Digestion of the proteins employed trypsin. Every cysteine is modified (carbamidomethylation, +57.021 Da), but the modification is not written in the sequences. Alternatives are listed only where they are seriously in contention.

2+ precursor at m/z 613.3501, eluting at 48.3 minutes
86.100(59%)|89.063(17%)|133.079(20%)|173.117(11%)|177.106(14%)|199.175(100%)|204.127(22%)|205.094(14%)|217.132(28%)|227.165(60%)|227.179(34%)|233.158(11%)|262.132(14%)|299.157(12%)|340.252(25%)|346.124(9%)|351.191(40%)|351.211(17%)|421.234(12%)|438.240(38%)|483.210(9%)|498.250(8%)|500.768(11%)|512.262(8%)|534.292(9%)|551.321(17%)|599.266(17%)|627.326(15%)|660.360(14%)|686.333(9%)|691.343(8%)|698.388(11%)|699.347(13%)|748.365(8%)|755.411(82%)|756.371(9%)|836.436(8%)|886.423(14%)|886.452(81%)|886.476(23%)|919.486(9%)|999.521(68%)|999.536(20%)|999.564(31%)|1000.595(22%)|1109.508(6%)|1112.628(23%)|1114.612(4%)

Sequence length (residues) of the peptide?
11 amino acid residues.

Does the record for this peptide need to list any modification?
No modifications to list.

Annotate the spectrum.
438.240 (y4); 551.321 (y5 +L); 698.388 (y6 +F); 755.411 (y7 +G); 886.452 (y8 +M); 999.536 (y9 +L); 1112.628 (y10 +L); 227.179 (b2 +LL); 534.292 (y5-NH3)

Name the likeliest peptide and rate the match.
LLLMGFLSFGK
Certainty: firm, 99%

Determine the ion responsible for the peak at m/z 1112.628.
For m/z 1112.628, the assignment is y10: the last 10 residues (LLMGFLSFGK), charge 1+.